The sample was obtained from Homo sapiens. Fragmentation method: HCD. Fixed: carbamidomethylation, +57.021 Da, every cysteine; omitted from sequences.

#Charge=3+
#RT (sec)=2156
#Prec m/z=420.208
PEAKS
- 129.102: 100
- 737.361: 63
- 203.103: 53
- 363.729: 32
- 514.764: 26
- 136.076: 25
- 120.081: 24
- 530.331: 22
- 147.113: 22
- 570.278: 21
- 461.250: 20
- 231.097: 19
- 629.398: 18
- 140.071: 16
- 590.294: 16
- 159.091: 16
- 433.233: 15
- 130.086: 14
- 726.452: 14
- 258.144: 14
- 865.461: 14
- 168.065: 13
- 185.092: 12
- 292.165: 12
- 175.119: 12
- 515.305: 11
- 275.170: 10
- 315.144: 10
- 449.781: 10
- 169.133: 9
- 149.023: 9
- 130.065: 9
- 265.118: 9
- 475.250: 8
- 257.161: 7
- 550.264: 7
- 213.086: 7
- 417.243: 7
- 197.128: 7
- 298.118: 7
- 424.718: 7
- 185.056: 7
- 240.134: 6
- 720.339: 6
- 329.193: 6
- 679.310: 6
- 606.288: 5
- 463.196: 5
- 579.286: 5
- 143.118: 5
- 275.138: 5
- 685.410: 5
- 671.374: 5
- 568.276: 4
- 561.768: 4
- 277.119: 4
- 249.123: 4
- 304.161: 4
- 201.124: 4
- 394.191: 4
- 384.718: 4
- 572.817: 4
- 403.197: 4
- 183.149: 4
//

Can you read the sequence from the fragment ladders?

Precursor record: m/z 420.208 | charge 3+ | neutral mass 1257.602 Da.

Stepping through the y ions from the C-terminus, beginning from water plus a proton (19.018):
y1 147.113: +128.095 = K
y2 275.170: +128.057 = Q
y3 461.250: +186.080 = W
y4 590.294: +129.044 = E
y5 737.361: +147.067 = F
y6 865.461: +128.100 = K
From the end of the y ladder to the whole peptide (MH+): 393.15 = a gap, not read here

These singly charged ions give only part of the sequence: [393.15 Da]KFEWQK.

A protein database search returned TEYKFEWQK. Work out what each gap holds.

The gap of 393.15 is TEY, calculated 393.154.
The peptide's calculated mass is 1257.603 Da.

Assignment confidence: very high
Assignments:
120.081	Imm-F
129.102	y1-18
130.086	y1-17
136.076	Imm-Y
147.113	y1
159.091	Imm-W
203.103	a2
213.086	b2-18
231.097	b2
249.123	internal FE-28
257.161	y2-18
258.144	y2-17
275.170	y2
277.119	internal FE
292.165	internal YK
315.144	internal WQ
424.718	y6-17(2+)
433.233	y6(2+)
461.250	y3
463.196	internal FEW
514.764	y7(2+)
568.276	internal EYKF
570.278	y8-18(2+)
579.286	y8(2+)
590.294	y4
720.339	y5-17
737.361	y5
865.461	y6